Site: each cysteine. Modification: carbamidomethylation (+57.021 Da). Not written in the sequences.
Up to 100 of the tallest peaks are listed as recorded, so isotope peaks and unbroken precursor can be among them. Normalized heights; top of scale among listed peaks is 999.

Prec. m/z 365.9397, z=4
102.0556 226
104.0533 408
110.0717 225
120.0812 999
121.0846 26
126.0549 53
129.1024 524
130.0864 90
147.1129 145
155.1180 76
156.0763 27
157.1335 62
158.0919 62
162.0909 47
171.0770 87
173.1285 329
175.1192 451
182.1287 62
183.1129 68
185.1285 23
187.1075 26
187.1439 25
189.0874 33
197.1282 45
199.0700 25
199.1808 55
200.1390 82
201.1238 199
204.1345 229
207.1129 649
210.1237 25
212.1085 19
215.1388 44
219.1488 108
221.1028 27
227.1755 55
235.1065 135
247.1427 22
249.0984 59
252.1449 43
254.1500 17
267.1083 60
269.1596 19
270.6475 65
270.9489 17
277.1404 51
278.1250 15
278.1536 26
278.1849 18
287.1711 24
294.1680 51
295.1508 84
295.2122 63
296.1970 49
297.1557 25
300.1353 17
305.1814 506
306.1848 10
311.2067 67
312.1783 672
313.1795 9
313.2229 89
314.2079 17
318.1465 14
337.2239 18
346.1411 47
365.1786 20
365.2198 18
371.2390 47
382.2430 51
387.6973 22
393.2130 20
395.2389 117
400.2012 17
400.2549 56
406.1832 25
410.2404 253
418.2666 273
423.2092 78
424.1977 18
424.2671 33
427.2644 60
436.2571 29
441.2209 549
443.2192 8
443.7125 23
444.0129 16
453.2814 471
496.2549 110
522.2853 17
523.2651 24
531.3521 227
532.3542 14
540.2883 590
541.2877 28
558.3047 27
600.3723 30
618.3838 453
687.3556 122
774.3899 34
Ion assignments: 175.1192 [y1+ +R], 312.1783 [y2+ +H], 441.2209 [y3+ +E], 540.2883 [y4+ +V], 270.6475 [y4++], 200.1390 [b2+ +KA], 313.2229 [b3+ +I], 427.2644 [b4+ +N], 558.3047 [b5+ +M], 687.3556 [b6+ +E], 774.3899 [b7+ +S], 387.6973 [b7++], 158.0919 [y1-NH3+], 294.1680 [y2-H2O+], 295.1508 [y2-NH3+], 423.2092 [y3-H2O+], 424.1977 [y3-NH3+], 212.1085 [y3-H2O++], 522.2853 [y4-H2O+], 523.2651 [y4-NH3+], 443.2192 [y7-H2O++], 443.7125 [y7-NH3++], 182.1287 [b2-H2O+], 183.1129 [b2-NH3+], 295.2122 [b3-H2O+], 296.1970 [b3-NH3+], 410.2404 [b4-NH3+], 157.1335 [internal AI-CO], 185.1285 [internal AI], 207.1129 [internal SF-CO], 219.1488 [internal FV-CO], 235.1065 [internal SF], 247.1427 [internal FV], 249.0984 [internal EH-H2O], 267.1083 [internal EH], 102.0556 [imm. E], 104.0533 [imm. M], 110.0717 [imm. H], 120.0812 [imm. F], 121.0846 [imm. F M+1], 313.1795 [y2+ M+1], 541.2877 [y4+ M+1]
Suggested sequence: KAINMESFVEHR, probability 99%
Elemental formula: C63H101N19O19S
Theoretical neutral mass: 1459.7242 Da
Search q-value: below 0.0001
Neutral mass: 1459.730 Da
Stretches of unproven order: K1-A2
Further peaks fit a co-eluting peptide: LSILTGK/2 at m/z 366.24, with 147.1129 [y1+], 201.1238 [b2+], 204.1345 [y2+], 305.1814 [y3+], 314.2079 [b3+], 418.2666 [y4+], 531.3521 [y5+], 618.3838 [y6+]

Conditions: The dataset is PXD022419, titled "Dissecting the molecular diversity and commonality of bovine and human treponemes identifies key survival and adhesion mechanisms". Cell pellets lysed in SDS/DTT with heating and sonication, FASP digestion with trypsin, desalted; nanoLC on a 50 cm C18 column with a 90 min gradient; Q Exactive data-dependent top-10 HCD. Sample details: material: cell pellet. The proteins had been digested by trypsin. Mass spectrometer: Q Exactive.